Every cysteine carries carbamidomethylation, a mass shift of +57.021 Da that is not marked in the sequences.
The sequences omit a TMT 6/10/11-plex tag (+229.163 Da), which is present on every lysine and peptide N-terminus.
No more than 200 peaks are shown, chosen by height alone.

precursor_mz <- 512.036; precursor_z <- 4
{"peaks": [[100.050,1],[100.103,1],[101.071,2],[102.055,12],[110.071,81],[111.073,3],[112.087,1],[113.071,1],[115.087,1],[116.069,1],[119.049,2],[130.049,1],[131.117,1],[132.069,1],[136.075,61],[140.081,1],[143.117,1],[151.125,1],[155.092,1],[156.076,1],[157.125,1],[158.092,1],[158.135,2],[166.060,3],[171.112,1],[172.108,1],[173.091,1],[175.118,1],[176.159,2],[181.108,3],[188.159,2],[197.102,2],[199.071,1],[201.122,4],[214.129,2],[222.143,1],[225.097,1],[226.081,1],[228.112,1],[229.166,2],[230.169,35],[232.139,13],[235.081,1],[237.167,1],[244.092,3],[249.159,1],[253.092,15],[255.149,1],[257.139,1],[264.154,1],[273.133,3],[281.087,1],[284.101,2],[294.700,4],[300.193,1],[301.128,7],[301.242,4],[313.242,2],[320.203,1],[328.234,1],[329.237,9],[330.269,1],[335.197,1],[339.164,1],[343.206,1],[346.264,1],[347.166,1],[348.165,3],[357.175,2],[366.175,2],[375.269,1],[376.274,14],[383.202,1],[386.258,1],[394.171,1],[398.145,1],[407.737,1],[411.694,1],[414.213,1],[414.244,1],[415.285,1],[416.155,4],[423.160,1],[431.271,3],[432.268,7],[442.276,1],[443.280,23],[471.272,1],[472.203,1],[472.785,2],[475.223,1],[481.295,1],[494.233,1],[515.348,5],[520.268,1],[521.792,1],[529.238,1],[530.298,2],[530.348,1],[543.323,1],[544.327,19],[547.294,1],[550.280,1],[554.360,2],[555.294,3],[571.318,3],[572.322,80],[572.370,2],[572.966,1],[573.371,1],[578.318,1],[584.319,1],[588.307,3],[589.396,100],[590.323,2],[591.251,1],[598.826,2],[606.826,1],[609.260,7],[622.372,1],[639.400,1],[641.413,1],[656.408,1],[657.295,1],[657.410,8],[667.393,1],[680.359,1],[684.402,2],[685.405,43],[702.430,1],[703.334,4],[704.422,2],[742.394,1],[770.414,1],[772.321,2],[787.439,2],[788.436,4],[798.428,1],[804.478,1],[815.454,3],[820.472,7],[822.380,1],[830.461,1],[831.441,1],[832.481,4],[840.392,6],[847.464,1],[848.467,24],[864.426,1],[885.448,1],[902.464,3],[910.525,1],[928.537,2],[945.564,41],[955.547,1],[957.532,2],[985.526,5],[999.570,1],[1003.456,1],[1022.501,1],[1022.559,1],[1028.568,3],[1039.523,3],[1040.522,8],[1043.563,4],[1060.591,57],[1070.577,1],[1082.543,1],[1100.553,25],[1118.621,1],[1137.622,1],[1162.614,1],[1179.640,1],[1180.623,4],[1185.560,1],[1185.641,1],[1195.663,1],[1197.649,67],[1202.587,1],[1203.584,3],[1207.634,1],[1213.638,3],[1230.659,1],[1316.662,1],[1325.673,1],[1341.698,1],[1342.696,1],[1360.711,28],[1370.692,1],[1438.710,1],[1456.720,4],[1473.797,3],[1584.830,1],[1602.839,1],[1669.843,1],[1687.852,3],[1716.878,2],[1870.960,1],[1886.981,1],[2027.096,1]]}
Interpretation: VNELYHDLQDGRK
Estimated confidence: almost certain
Formula: C84[13C]8H147N23[15N]2O27
Theoretical neutral mass: 2044.1107 Da
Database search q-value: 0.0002
Order not fixed by the main ion series: G11-R12
Ion assignments:
* 101.071 = Q immonium
* 102.055 = E immonium
* 110.071 = H immonium
* 111.073 = H immonium M+1
* 112.087 = R-NH3 immonium
* 136.075 = Y immonium
* 214.129 = GR internal
* 225.097 = HD-CO internal
* 226.081 = NE-H2O internal
* 230.169 = whole tag
* 244.092 = NE internal
* 253.092 = HD internal
* 273.133 = YH-CO internal
* 301.128 = YH internal
* 301.242 = a1
* 329.237 = b1
* 339.164 = NEL-H2O internal
* 357.175 = NEL internal
* 366.175 = HDL internal
* 376.274 = y1
* 407.737 = y5-H2O^2
* 414.213 = LYH internal
* 415.285 = a2
* 416.155 = YHD internal
* 443.280 = b2
* 472.203 = DLQD internal
* 494.233 = HDLQ internal
* 515.348 = y2-NH3
* 521.792 = y7-H2O^2
* 529.238 = LYHD internal
* 544.327 = a3
* 555.294 = b3-NH3
* 572.322 = b3
* 572.370 = y3-NH3
* 572.966 = y12^3
* 573.371 = y3-NH3 M+1
* 589.396 = y3
* 590.323 = y8-H2O^2
* 657.410 = a4
* 667.393 = b4-H2O
* 685.405 = b4
* 704.422 = y4
* 815.454 = y5-NH3
* 820.472 = a5
* 830.461 = b5-H2O
* 831.441 = b5-NH3
* 832.481 = y5
* 848.467 = b5
* 928.537 = y6-NH3
* 945.564 = y6
* 957.532 = a6
* 985.526 = b6
* 1043.563 = y7-NH3
* 1060.591 = y7
* 1082.543 = b7-H2O
* 1100.553 = b7
* 1179.640 = y8-H2O
* 1180.623 = y8-NH3
* 1185.641 = a8
* 1197.649 = y8
* 1213.638 = b8
* 1341.698 = b9
* 1342.696 = b9 M+1
* 1360.711 = y9
* 1438.710 = b10-H2O
* 1456.720 = b10
* 1473.797 = y10
* 1584.830 = y11-H2O
* 1602.839 = y11
* 1669.843 = b12
* 1716.878 = y12

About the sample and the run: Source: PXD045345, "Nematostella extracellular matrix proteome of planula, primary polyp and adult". Sample species: Nematostella vectensis. Proteins were digested with trypsin. Tandem mass spectra were obtained on Q Exactive.